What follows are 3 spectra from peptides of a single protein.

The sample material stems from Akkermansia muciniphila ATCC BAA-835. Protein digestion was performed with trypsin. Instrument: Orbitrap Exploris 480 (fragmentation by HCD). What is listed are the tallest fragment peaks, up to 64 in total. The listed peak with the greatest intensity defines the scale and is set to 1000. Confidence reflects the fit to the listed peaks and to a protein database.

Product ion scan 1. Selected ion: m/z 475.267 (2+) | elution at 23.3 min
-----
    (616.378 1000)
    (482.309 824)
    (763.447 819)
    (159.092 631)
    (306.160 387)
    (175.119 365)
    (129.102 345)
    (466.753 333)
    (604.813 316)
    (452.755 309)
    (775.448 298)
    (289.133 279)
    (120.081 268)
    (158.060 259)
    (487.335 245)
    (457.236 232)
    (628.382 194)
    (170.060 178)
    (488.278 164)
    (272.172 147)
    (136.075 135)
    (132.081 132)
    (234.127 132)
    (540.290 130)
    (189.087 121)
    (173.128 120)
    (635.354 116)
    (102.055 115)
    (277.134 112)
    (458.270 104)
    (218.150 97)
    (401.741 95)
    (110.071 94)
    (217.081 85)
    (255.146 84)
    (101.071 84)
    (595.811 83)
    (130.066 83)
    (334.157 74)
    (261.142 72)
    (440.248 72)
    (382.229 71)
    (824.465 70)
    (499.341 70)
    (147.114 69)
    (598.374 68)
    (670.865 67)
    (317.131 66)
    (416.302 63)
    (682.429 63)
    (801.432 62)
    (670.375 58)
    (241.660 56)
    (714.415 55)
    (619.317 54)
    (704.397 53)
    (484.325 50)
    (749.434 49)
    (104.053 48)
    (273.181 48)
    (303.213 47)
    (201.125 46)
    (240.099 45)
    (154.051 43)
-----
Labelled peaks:
147.114: y1
303.213: y2
416.302: y3
487.335: y4
616.378: y5
763.447: y6
382.229: y6^2
334.157: b2
129.102: y1-18
598.374: y5-18
306.160: a2
466.753: prec-17^2
102.055: imm. E
120.081: imm. F
159.092: imm. W
Best hit: WFEALRK
Probability correct: 99%

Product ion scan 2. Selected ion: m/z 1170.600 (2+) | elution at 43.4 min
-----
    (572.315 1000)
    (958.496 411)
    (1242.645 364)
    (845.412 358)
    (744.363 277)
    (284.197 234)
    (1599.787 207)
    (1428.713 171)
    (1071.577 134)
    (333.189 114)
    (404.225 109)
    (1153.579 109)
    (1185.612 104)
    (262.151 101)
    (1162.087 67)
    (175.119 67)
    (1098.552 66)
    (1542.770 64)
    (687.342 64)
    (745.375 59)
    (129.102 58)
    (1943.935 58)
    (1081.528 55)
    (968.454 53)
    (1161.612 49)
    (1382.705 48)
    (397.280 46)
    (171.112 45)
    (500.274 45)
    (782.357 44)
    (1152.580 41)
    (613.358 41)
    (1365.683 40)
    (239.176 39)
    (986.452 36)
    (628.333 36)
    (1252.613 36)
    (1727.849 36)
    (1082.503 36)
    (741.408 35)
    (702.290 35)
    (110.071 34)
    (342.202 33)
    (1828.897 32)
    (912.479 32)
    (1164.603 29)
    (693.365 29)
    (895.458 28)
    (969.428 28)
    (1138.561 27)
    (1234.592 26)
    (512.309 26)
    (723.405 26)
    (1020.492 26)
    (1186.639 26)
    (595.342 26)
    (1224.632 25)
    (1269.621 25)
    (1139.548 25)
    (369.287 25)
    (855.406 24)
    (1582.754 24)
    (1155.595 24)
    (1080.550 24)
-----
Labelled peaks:
175.119: y1
262.151: y2
333.189: y3
404.225: y4
572.315: y6
687.342: y7
744.363: y8
845.412: y9
958.496: y10
1071.577: y11
1185.612: y12
1242.645: y13
1428.713: y14
1542.770: y15
1599.787: y16
1727.849: y17
1828.897: y18
1943.935: y19
171.112: b2
284.197: b3
397.280: b4
512.309: b5
613.358: b6
741.408: b7
912.479: b9
1098.552: b10
1269.621: b12
1382.705: b13
1224.632: y13-18
1582.754: y16-17
1020.492: y20-17^2
595.342: b6-18
723.405: b7-18
895.458: b9-17
1080.550: b10-18
1081.528: b10-17
1138.561: b11-17
1365.683: b13-17
369.287: a4
1162.087: prec-17^2
342.202: int(LID)
Best hit: GLLIDTQGNWGNILTGDPAAASR
Probability correct: 99%

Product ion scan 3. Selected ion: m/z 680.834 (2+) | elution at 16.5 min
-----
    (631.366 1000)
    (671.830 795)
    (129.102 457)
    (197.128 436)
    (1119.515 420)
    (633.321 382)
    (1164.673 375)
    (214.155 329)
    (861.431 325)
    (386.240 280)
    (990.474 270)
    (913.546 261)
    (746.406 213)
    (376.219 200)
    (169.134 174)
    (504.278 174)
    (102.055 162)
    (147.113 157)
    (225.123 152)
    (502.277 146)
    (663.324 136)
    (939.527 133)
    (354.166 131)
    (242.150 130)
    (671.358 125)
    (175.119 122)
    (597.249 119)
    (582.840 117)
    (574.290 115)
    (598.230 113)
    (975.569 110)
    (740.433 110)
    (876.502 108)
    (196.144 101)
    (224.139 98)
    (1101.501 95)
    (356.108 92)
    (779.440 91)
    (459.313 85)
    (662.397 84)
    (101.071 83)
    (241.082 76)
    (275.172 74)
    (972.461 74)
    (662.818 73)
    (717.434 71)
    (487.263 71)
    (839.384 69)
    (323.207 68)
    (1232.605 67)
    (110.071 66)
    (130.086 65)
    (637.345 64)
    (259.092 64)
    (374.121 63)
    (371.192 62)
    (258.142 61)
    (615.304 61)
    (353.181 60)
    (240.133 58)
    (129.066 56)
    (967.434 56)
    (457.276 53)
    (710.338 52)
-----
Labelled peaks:
147.113: y1
275.172: y2
376.219: y3
504.278: y4
633.321: y5
746.406: y6
861.431: y7
990.474: y8
1119.515: y9
1232.605: y10
242.150: b2
371.192: b3
129.102: y1-18
130.086: y1-17
258.142: y2-17
615.304: y5-18
972.461: y8-18
1101.501: y9-18
224.139: b2-18
225.123: b2-17
353.181: b3-18
354.166: b3-17
597.249: b5-18
598.230: b5-17
710.338: b6-18
839.384: b7-18
967.434: b8-18
101.071: a1
214.155: a2
671.830: prec-18^2
241.082: int(EE-18)
259.092: int(EE)
356.108: int(EED-18)
374.121: int(EED)
102.055: imm. E
Best hit: QLEEDIEQTQK
Probability correct: 99%

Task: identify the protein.
DNA topoisomerase (ATP-hydrolyzing) (Amuc_0128, B2ULS8).

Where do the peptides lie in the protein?
GLLIDTQGNWGNILTGDPAAASR (77-99), QLEEDIEQTQK (412-422), WFEALRK (434-440).

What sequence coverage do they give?
They cover 41 of 697 residues (6%).